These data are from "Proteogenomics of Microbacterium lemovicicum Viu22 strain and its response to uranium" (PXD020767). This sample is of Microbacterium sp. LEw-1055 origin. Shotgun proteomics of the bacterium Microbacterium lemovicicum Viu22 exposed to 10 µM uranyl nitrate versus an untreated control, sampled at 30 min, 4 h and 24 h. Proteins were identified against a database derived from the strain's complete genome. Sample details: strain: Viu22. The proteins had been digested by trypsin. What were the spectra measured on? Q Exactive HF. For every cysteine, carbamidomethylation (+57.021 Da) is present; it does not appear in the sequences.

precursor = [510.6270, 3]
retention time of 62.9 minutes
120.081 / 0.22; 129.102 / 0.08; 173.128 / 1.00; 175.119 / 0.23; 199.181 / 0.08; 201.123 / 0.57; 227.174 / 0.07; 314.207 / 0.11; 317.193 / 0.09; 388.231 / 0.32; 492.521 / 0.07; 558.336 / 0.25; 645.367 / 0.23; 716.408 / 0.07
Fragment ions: 173.128 is a2, 175.119 is y1, 199.181 is internal LI-CO, 201.123 is b2, 227.174 is internal LI, 314.207 is b3, 317.193 is y3, 388.231 is y4, 558.336 is y6, 645.367 is y7, 716.408 is y8
Proposed sequence: TVLIAGATSASGLAAAR, probability 99%
Mods: none; Chemical formula: C65H116N20O22; Precursor mass error: +1.2 ppm; Matched intensity: 89%; Backbone bonds with an ion: 8 of 16; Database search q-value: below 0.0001; Order not fixed by the main ion series: T1-V2, I4-S9, G12-L13